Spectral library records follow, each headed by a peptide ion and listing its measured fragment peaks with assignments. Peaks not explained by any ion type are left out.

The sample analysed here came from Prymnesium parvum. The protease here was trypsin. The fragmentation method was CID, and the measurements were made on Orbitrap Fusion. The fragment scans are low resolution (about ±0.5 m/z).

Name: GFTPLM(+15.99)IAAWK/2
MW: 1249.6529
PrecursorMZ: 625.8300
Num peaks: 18
204.93 3 b2
306.11 22 b3
333.28 4 y2
404.25 9 y3
473.29 34 y8^2
475.26 3 y4
514.84 8 y9-H2O^2
523.92 35 y9^2
616.89 100 p-H2O^2
758.29 6 b7-H2O
759.22 3 b7-H2O 13C
776.45 3 b7
847.40 5 b8
918.53 3 b9
945.55 40 y8
1046.53 8 y9
1047.56 5 y9 13C
1104.42 4 b10
How sure: almost certain

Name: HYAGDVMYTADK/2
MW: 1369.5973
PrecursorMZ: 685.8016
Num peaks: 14
273.22 22 a2
301.18 50 b2
372.19 6 b3
544.03 8 b5
625.18 8 b6-H2O
676.72 49 p-H2O^2
774.27 16 b7
827.32 12 y7
999.34 14 y9
1020.35 9 b9-H2O
1070.51 100 y10
1109.36 11 b10
1224.48 11 b11
1233.41 19 y11
How sure: almost certain

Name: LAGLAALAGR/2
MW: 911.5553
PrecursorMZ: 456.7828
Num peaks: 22
157.14 16 a2 or y1-H2O
175.05 10 y1
185.15 31 b2
215.14 21 y2-NH3
232.09 25 y2
242.15 14 b3
303.20 40 y3
327.24 41 a4
355.22 52 b4
398.31 12 y4-H2O or a5
416.28 43 y4
426.25 56 b5
447.74 32 p-H2O^2
479.25 8 b6-H2O
487.34 82 y5
497.33 25 b6
558.37 100 y6
610.37 30 b7
671.45 4 y7
681.55 21 b8
711.46 8 y8-NH3
728.44 77 y8
How sure: almost certain

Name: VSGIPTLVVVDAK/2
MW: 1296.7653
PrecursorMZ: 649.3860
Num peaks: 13
226.16 8 b3-H2O
244.14 7 b3
329.26 41 a4
357.16 32 b4
358.20 5 b4 13C
471.23 3 y9^2
531.32 4 y5
630.32 3 y6
631.36 1 y6 13C
941.61 100 y9
942.60 46 y9 13C
1111.76 3 y11
1112.64 2 y11 13C
How sure: almost certain

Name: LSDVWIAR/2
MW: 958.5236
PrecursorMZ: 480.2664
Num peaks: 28
173.17 9 a2
175.21 9 y1
183.17 9 b2-H2O
201.11 28 b2
246.17 25 y2
298.13 8 b3-H2O
316.15 20 b3
359.22 37 y3
360.20 8 y3 13C
380.34 2 y6^2
397.14 3 b4-H2O
415.25 59 b4
416.20 11 b4 13C
423.77 3 y7^2
471.29 30 p-H2O^2
545.35 100 y4
546.28 35 y4 13C
601.31 22 b5
602.27 9 b5 13C
644.45 14 y5
645.39 6 y5 13C
714.43 13 b6
715.49 6 b6 13C
759.44 65 y6
760.46 30 y6 13C
785.59 3 b7
846.54 19 y7
847.50 11 y7 13C
How sure: almost certain